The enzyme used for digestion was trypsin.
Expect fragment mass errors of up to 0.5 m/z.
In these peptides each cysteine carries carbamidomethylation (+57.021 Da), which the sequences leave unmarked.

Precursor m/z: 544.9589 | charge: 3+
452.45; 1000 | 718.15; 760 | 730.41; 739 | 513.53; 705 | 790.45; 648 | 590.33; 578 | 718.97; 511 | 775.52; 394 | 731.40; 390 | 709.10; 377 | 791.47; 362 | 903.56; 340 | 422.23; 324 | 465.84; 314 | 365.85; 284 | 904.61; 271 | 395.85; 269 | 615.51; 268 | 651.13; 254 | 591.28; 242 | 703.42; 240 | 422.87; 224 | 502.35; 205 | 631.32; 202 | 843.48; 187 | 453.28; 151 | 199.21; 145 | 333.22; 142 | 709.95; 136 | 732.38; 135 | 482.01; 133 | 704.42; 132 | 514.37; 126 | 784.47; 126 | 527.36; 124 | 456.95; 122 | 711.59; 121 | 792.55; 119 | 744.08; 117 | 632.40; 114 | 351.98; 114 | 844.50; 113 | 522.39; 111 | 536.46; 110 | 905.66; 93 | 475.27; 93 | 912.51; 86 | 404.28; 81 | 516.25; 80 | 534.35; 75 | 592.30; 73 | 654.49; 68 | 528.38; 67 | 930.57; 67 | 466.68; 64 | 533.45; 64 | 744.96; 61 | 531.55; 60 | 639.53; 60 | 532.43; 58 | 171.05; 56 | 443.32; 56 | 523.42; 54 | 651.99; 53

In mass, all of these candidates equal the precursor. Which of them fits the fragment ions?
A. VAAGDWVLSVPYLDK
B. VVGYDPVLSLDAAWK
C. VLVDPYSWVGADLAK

Answer: B, VVGYDPVLSLDAAWK.

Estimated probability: 99%
Fragment ions: y(2) +WK at 333.22 | y(3) +A at 404.28 | y(4) +A at 475.27 | y(5) +D at 590.33 | y(6) +L at 703.42 | y(7) +S at 790.45 | y(7)²⁺ at 395.85 | y(8) +L at 903.56 | y(8)²⁺ at 452.45 | y(13)²⁺ at 718.15 | b(2) +VV at 199.21 | b(5) +GYD at 534.35 | b(6) +P at 631.32 | b(7) +V at 730.41 | b(7)²⁺ at 365.85 | b(8) +L at 843.48 | b(8)²⁺ at 422.23 | b(9) +S at 930.57 | b(9)²⁺ at 465.84 | b(10)²⁺ +L at 522.39 | b(12)²⁺ +DA at 615.51 | b(13)²⁺ +A at 651.13 | b(14)²⁺ +W at 744.08 | y(8)-H2O²⁺ at 443.32 | b(5)-H2O at 516.25 | b(9)-H2O at 912.51 | b(9)-H2O²⁺ at 456.95 | b(10)-H2O²⁺ at 513.53 | y(5) M+1 at 591.28 | y(6) M+1 at 704.42 | b(7) M+1 at 731.40 | y(7) M+1 at 791.47 | b(8) M+1 at 844.50